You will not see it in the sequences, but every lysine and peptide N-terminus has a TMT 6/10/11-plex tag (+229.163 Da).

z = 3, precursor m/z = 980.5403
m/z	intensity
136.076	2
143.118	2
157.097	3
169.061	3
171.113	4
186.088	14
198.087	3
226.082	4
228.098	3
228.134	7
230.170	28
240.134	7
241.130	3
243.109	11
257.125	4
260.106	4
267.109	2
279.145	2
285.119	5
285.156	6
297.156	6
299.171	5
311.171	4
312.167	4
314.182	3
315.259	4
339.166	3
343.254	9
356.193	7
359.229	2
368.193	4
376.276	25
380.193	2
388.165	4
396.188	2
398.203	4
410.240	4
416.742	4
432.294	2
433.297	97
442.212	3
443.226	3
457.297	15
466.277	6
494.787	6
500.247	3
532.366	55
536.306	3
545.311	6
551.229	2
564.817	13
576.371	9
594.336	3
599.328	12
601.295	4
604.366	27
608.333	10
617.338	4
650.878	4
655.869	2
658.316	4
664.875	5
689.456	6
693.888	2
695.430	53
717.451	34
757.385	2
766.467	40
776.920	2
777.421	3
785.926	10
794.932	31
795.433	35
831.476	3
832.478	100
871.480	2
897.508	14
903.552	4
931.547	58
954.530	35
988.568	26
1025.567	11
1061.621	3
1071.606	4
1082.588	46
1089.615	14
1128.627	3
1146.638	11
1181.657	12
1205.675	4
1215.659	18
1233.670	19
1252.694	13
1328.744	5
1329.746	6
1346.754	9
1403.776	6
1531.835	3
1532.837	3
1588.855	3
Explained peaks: imm Y at 136.076 | internal-LG-CO at 143.118 | internal-VG at 157.097 | internal-LG at 171.113 | internal-GQ at 186.088 | internal-GVA at 228.134 | whole tag at 230.170 | internal-GQG at 243.109 | internal-AGM at 260.106 | internal-QGV at 285.156 | internal-LGQ at 299.171 | a1 at 315.259 | b1 at 343.254 | internal-LGQG at 356.193 | y1 at 376.276 | y2 at 433.297 | b2 at 457.297 | y3 at 532.366 | a3 at 576.371 | b3 at 604.366 | a4 at 689.456 | y4 at 695.430 | b4 at 717.451 | y5 at 766.467 | b5 at 832.478 | y6 at 897.508 | a6 at 903.552 | b6 at 931.547 | y7 at 954.530 | b7 at 988.568 | y8 at 1025.567 | a8 at 1061.621 | b8-H2O at 1071.606 | y9 at 1082.588 | b8 at 1089.615 | b9-H2O at 1128.627 | b9 at 1146.638 | y10 at 1181.657 | a10 at 1205.675 | b10-H2O at 1215.659 | b10 at 1233.670 | y11 at 1252.694 | b11-H2O at 1328.744 | b11-H2O isotope at 1329.746 | b11 at 1346.754 | b12 at 1403.776 | b13 at 1531.835 | b13 isotope at 1532.837 | b14 at 1588.855
Best match: LNFIDVGTGSLGQGVAVGAGMAYVGK - very strong
Modified residues: only the fixed ones
Theoretical neutral mass: 2938.5992 Da
Precursor error: -0.0 ppm
Explained intensity: 77%
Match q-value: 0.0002
Protein: transketolase (Tkt, Q9VHN7)
Location: 114-139
Organism: Drosophila melanogaster

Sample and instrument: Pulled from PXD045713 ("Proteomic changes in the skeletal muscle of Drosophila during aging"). Taxon: Drosophila melanogaster. Sample details: run type: fraction series; strain: w1118; material: thorax (skeletal muscle), male; mixed conditions: age 1 week and 8 weeks; fraction: 13. Protein cleavage by trypsin. Peptides were fragmented with HCD and the spectra were recorded on Orbitrap Fusion.